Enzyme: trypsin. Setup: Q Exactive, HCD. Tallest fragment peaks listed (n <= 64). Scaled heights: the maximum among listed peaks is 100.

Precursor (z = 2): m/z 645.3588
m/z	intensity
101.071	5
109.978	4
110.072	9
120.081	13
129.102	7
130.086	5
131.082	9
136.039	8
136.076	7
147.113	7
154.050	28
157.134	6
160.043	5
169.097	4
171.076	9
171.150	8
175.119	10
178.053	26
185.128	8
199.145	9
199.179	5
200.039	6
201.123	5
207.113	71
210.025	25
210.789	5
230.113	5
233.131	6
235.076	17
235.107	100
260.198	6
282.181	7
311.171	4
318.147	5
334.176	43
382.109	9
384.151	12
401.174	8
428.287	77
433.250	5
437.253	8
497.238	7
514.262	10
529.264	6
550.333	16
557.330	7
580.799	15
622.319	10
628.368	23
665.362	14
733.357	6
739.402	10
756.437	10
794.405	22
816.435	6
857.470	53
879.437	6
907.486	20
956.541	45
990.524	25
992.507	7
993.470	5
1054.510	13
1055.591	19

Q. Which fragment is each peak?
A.
m/z 147.11: y1
m/z 260.20: y2
m/z 428.29: y4
m/z 557.33: y5
m/z 628.37: y6
m/z 756.44: y7
m/z 857.47: y8
m/z 956.54: y9
m/z 235.11: b2
m/z 334.18: b3
m/z 433.25: b4
m/z 129.10: y1-H2O
m/z 130.09: y1-NH3
m/z 739.40: y7-NH3
m/z 207.11: a2
m/z 157.13: internal-AL-CO
m/z 169.10: internal-PA
m/z 171.15: internal-VV-CO
m/z 185.13: internal-AL
m/z 199.15: internal-VV
m/z 201.12: internal-VT
m/z 230.11: internal-TQ
m/z 282.18: internal-PAL
m/z 101.07: imm. Q
m/z 120.08: imm. F

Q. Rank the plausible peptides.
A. SFVVTQAEPALK
Confidence: 99%

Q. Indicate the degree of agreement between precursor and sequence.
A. From the calculated m/z, 645.3586, an error of +0.3 ppm follows.